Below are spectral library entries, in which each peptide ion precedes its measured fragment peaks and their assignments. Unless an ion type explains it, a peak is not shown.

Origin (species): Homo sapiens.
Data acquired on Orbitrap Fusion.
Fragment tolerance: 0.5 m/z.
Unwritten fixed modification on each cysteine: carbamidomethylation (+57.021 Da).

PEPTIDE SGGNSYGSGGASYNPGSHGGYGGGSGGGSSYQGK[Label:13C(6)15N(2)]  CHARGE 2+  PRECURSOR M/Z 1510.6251
202.01 19 b3
340.19 39 y3
385.07 19 b5-H2O
503.09 25 y4
590.20 25 y5
605.26 16 b7-H2O
677.21 23 y6
693.14 15 b8-NH3
710.34 21 b8
749.34 16 b9-H2O
774.28 15 y8-NH3
791.35 29 y8
806.30 29 b10-H2O
848.35 20 y9
877.31 18 b11-H2O
895.34 13 b11
935.32 33 y10
992.36 35 y11
993.36 14 y11 13C
1049.50 40 y12
1050.43 19 y12 13C
1089.43 16 y13-NH3
1106.51 72 y13
1107.51 33 y13 13C
1128.45 18 b13-NH3
1145.30 22 b13
1156.11 28 y26++
1199.49 19 y27++
1228.33 46 y28++
1241.58 30 b14-H2O
1259.47 28 b14
1269.44 13 y14
1309.65 24 y29++ or y15-NH3
1326.53 30 y15
1327.40 17 y15 13C
1383.54 86 y16
1384.55 43 y16 13C
1501.81 49 precursor-H2O++
1520.67 32 y17
1521.52 29 y17 13C
1607.67 23 y18
1637.52 14 b18
1744.63 14 y20-NH3
1761.58 100 y20
1762.64 99 y20 13C
Conf.: very high

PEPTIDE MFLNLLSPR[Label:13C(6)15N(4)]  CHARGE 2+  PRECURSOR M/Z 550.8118
120.15 23 Imm-F
185.13 9 y1
251.13 100 a2
261.16 4 b2-H2O
264.19 16 y2-H2O
279.14 38 b2
282.18 12 y2
351.21 7 y3-H2O
369.20 31 y3
370.22 3 y3 13C
374.29 2 b3-H2O
392.23 6 b3
393.17 2 b3 13C
464.30 4 y4-H2O
482.32 44 y4
483.28 6 y4 13C
488.29 3 b4-H2O
506.27 3 b4
595.44 26 y5
596.40 6 y5 13C
619.39 3 b5
691.46 3 y6-H2O
692.47 6 y6-NH3
693.37 2 y6-NH3 13C
709.48 66 y6
710.42 21 y6 13C
804.46 2 y7-H2O
805.54 6 y7-NH3
806.50 3 y7-NH3 13C
822.52 73 y7
823.56 35 y7 13C
952.52 3 y8-NH3
953.57 2 y8-NH3 13C
969.57 22 y8
970.57 11 y8 13C
Conf.: very high

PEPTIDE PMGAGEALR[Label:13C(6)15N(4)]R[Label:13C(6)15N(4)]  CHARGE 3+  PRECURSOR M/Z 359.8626
104.13 53 Imm-M
185.08 100 y1
201.11 52 a2
268.14 35 b3-H2O or y4++
351.12 17 y2
425.35 54 y8++
490.61 43 y9++
Conf.: very high

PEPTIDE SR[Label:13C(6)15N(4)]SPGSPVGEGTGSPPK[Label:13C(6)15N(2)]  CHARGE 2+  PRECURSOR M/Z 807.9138
137.11 26 y1-H2O
155.06 14 y1
234.16 12 y2-H2O
252.16 29 y2
331.27 13 y3-H2O
341.28 13 b3
349.25 100 y3
350.27 17 y3 13C
582.32 21 b6
799.14 63 precursor-H2O++
964.45 18 b10
1033.53 14 y11
1266.60 58 b14
1267.56 55 b14 13C
Conf.: very high